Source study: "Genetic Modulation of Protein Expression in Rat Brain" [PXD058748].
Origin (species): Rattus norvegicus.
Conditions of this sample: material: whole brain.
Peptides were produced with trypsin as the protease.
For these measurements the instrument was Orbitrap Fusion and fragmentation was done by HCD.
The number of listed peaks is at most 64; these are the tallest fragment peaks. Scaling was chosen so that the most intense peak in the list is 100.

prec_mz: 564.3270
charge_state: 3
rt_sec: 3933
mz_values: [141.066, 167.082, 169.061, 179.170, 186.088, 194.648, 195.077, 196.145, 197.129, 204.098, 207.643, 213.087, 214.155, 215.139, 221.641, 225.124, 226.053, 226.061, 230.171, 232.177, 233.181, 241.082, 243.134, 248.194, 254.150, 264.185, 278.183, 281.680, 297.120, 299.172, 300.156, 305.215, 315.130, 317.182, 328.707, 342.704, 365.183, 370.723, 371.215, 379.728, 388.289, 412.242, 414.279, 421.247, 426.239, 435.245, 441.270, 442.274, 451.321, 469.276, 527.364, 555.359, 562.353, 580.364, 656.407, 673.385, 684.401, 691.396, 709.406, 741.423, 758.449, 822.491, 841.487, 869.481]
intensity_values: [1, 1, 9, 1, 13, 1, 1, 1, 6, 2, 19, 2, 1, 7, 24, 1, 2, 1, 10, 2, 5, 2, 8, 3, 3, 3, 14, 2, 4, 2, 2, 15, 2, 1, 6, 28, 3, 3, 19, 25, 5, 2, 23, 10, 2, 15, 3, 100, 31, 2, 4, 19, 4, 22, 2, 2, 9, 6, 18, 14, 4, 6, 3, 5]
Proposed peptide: [TMTpro]-HLEGQLEEK[TMTpro] [99%]
Elemental formula: C62[13C]14H125N15[15N]4O23
Matched intensity: 74%
Cleavages seen: 8 of 8
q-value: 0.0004
Measured neutral mass: 1689.959 Da
Order taken from the database: none
Explained peaks:
451.321: y1
580.364: y2
709.406: y3
822.491: y4
442.274: b1
221.641: b1(2+)
555.359: b2
278.183: b2(2+)
684.401: b3
342.704: b3(2+)
741.423: b4
371.215: b4(2+)
869.481: b5
435.245: b5(2+)
562.353: y2-H2O
281.680: y2-H2O(2+)
691.396: y3-H2O
426.239: b5-H2O(2+)
414.279: a1
527.364: a2
656.407: a3
841.487: a5
186.088: int GQ
215.139: int LE-CO
225.124: int LE-H2O
243.134: int LE
297.120: int EGQ-H2O
299.172: int GQL
300.156: int LEG
315.130: int EGQ
305.215: intact tag